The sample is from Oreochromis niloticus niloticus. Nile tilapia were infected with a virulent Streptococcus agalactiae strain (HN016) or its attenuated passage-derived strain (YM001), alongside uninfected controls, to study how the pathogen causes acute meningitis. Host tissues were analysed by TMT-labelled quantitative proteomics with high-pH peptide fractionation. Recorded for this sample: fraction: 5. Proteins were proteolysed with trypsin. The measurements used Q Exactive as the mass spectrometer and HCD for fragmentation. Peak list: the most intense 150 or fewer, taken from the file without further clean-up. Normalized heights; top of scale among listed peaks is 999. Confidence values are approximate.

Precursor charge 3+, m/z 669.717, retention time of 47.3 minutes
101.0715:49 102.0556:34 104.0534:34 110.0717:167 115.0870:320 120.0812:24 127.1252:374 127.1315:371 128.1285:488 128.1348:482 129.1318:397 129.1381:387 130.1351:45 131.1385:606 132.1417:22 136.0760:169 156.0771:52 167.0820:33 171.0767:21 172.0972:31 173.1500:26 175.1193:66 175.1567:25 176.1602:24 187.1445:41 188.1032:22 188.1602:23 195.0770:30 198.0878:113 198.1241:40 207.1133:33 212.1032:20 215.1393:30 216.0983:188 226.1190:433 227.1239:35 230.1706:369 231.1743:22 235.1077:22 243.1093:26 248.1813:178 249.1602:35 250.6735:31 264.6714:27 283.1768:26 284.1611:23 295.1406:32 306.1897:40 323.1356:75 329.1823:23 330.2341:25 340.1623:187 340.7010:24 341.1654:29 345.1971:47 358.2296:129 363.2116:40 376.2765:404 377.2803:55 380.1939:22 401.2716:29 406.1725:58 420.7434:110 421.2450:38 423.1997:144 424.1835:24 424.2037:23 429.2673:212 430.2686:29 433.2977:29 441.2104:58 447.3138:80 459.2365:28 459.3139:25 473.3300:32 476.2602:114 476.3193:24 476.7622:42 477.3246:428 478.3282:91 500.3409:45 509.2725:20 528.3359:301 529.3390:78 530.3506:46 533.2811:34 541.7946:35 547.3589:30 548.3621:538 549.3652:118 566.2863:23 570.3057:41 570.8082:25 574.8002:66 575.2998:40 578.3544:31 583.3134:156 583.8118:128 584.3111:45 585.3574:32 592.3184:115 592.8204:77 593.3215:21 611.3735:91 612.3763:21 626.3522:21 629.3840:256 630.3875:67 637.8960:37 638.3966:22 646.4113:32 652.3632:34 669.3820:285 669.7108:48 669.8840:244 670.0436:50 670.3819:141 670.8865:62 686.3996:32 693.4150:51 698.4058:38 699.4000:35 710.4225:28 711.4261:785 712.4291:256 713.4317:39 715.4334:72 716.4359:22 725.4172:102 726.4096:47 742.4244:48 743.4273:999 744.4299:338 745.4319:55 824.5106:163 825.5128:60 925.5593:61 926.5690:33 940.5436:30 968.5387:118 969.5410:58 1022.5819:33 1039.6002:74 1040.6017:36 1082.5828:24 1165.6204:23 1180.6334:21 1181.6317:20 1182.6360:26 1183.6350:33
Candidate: [TMT6plex]-QAVTNPQNTLYATK[TMT6plex]
Probability: 0.99
Mods: a TMT 6/10/11-plex tag on the N-terminus and a TMT 6/10/11-plex tag on K14
Monoisotopic mass: 2006.1202 Da
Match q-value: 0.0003
Organism: Oreochromis niloticus
What each peak is: 101.0715 imm. Q; 127.1252 reporter; 127.1315 reporter; 128.1285 reporter; 128.1348 reporter; 129.1318 reporter; 129.1381 reporter; 130.1351 reporter; 131.1385 reporter; 132.1417 reporter isotope; 136.0760 imm. Y; 187.1445 internal TL-CO; 188.1032 internal TN-CO; 198.0878 internal TN-H2O; 198.1241 internal PQ-CO; 207.1133 internal YA-CO; 212.1032 internal NP; 215.1393 internal TL; 216.0983 internal TN; 226.1190 internal PQ; 227.1239 internal PQ isotope; 230.1706 whole tag; 231.1743 whole tag isotope; 235.1077 internal YA; 243.1093 internal QN; 329.1823 internal NTL; 330.2341 a1; 340.1623 internal NPQ; 341.1654 internal NPQ isotope; 358.2296 b1; 376.2765 y1; 377.2803 y1 isotope; 401.2716 a2; 429.2673 b2; 430.2686 b2 isotope; 441.2104 internal TNPQ; 459.3139 y2-H2O; 477.3246 y2; 478.3282 y2 isotope; 500.3409 a3; 528.3359 b3; 529.3390 b3 isotope; 530.3506 y3-H2O; 548.3621 y3; 549.3652 y3 isotope; 611.3735 b4-H2O; 612.3763 b4-H2O isotope; 629.3840 b4; 630.3875 b4 isotope; 693.4150 y4-H2O; 711.4261 y4; 712.4291 y4 isotope; 713.4317 y4 2nd isotope; 715.4334 a5; 716.4359 a5 isotope; 725.4172 b5-H2O; 743.4273 b5; 744.4299 b5 isotope; 745.4319 b5 2nd isotope; 824.5106 y5; 825.5128 y5 isotope; 925.5593 y6; 926.5690 y6 isotope; 940.5436 a7; 968.5387 b7; 969.5410 b7 isotope; 1022.5819 y7-NH3; 1039.6002 y7; 1040.6017 y7 isotope; 1082.5828 b8; 1165.6204 b9-H2O; 1183.6350 b9